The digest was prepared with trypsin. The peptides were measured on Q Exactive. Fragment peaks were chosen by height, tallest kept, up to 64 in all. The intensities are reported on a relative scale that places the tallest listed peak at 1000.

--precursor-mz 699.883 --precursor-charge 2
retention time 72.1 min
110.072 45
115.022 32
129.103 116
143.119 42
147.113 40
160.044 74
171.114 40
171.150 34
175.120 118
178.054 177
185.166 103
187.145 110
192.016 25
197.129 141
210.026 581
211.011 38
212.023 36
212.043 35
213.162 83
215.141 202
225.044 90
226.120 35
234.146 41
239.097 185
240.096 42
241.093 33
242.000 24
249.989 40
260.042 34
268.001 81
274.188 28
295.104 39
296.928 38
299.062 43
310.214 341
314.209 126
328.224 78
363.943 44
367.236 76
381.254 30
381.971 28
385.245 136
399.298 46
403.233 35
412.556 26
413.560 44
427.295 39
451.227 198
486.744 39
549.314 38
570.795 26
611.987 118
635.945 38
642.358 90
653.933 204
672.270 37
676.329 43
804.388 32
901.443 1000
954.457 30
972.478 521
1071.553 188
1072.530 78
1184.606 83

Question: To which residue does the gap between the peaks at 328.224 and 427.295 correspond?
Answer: Gap of 99.071 observed, consistent with residue mass 99.068 for valine (V).

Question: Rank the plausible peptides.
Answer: ITLVAPQSADEVR - 99%

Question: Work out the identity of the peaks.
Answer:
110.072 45 ?
115.022 32 ?
129.103 116 ?
143.119 42 internal VA-CO
147.113 40 ?
160.044 74 ?
171.114 40 internal VA
171.150 34 ?
175.120 118 y(1)
178.054 177 ?
185.166 103 internal LV-CO
187.145 110 a(2)
192.016 25 ?
197.129 141 b(2)-H2O
210.026 581 ?
211.011 38 ?
212.023 36 ?
212.043 35 ?
213.162 83 internal LV
215.141 202 b(2)
225.044 90 ?
226.120 35 internal PQ
234.146 41 ?
239.097 185 ?
240.096 42 ?
241.093 33 ?
242.000 24 ?
249.989 40 ?
260.042 34 ?
268.001 81 ?
274.188 28 y(2)
295.104 39 ?
296.928 38 ?
299.062 43 ?
310.214 341 b(3)-H2O
314.209 126 internal TLV
328.224 78 b(3)
363.943 44 ?
367.236 76 ?
381.254 30 internal LVAP
381.971 28 ?
385.245 136 internal TLVA
399.298 46 a(4)
403.233 35 y(3)
412.556 26 ?
413.560 44 ?
427.295 39 b(4)
451.227 198 y(8)^2
486.744 39 y(9)^2
549.314 38 ?
570.795 26 ?
611.987 118 ?
635.945 38 ?
642.358 90 ?
653.933 204 ?
672.270 37 ?
676.329 43 y(6)
804.388 32 y(7)
901.443 1000 y(8)
954.457 30 y(9)-H2O
972.478 521 y(9)
1071.553 188 y(10)
1072.530 78 ?
1184.606 83 ?

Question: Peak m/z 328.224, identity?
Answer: m/z 328.224 is identified as b(3), representing the first 3 residues (ITL), charge 1+.

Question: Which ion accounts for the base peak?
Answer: m/z 901.443: y(8), the last 8 residues (PQSADEVR), charge 1+.

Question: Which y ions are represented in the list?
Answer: y1, y2, y3, y6, y7, y8, y9 and y10.

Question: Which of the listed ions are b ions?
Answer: b2, b3 and b4.